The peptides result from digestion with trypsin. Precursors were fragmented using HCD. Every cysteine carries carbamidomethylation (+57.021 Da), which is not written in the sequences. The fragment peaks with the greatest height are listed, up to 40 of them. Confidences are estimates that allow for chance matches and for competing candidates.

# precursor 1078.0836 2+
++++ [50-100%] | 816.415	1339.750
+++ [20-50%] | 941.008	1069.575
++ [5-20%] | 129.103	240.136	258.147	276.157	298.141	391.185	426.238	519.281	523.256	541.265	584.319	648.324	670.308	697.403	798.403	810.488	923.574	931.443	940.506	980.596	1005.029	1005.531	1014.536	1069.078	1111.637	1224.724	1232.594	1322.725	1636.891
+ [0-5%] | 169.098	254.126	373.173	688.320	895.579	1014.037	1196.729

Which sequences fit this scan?
- NRELAILLGMLDPAEKDEK - 99%

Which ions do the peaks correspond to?
129.103 [y1-H2O], 169.098 [internal PA], 254.126 [b2-NH3], 258.147 [y2-H2O], 276.157 [y2], 298.141 [internal PAE], 373.173 [y3-H2O], 391.185 [y3], 426.238 [internal PAEK], 519.281 [y4], 541.265 [internal PAEKD], 584.319 [b5], 648.324 [y5], 670.308 [internal PAEKDE], 697.403 [b6], 798.403 [y7-H2O], 810.488 [b7], 816.415 [y7], 895.579 [a8], 923.574 [b8], 931.443 [y8], 940.506 [b17++], 941.008 [b17++ iso1], 980.596 [b9], 1005.029 [b18++], 1005.531 [b18++ iso1], 1069.078 [parent-H2O++], 1069.575 [parent-NH3++], 1111.637 [b10], 1196.729 [a11], 1224.724 [b11], 1232.594 [y11], 1322.725 [b12-NH3], 1339.750 [b12], 1636.891 [b15]